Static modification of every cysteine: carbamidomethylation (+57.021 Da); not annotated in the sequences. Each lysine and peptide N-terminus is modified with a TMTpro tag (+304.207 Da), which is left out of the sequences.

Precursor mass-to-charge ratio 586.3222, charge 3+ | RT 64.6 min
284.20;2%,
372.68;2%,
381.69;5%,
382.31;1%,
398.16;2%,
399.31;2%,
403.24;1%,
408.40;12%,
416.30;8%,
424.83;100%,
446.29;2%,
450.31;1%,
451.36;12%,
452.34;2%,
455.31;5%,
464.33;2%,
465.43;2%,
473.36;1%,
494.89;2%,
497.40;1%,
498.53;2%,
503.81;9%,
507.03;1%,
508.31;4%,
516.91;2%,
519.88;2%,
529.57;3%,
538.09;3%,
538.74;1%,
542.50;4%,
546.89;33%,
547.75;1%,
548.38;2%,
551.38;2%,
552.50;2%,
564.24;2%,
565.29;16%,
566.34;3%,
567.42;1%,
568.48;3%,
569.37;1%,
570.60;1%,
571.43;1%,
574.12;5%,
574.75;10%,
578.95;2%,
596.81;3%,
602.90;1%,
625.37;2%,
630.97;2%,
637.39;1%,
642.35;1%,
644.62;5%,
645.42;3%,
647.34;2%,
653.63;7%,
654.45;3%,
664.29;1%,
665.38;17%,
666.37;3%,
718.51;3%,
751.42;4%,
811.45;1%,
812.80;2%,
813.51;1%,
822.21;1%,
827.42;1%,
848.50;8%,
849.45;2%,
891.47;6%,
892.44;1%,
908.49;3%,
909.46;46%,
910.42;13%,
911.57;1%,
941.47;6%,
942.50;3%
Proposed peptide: SDGTPFPWNK
Estimated probability: 0.99
PTMs: only the fixed ones
Calculated monoisotopic mass: 1755.9441 Da
Backbone bonds with an ion: 7 of 9
From protein: Endoplasmic reticulum aminopeptidase 1 (ERAP1, Q9NZ08)
Residues whose order the peaks leave open: S1-G3
Fragment assignments: 381.69 b5²⁺; 424.83 y4²⁺; 451.36 y1; 452.34 y1 iso1; 455.31 b6²⁺; 503.81 b7²⁺; 546.89 y6²⁺; 564.24 b3; 565.29 y2; 566.34 y2 iso1; 596.81 b8²⁺; 665.38 b4; 666.37 b4 iso1; 751.42 y3; 848.50 y4; 849.45 y4 iso1; 891.47 b6-H2O; 892.44 b6-H2O iso1; 909.46 b6; 910.42 b6 iso1

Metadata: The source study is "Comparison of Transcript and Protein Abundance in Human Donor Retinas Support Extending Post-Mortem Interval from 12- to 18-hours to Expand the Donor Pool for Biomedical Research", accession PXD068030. Species: Homo sapiens. The sample: material: retina (macular punch inferior to fovea); mixed in multiplex: post-mortem interval 12 h and 18 h, 7 donors; fraction: high pH fraction 31% acetonitrile. The protease used was trypsin. How were the spectra acquired? On Orbitrap Eclipse, using CID. MS2 resolution: low (0.5 m/z tolerance).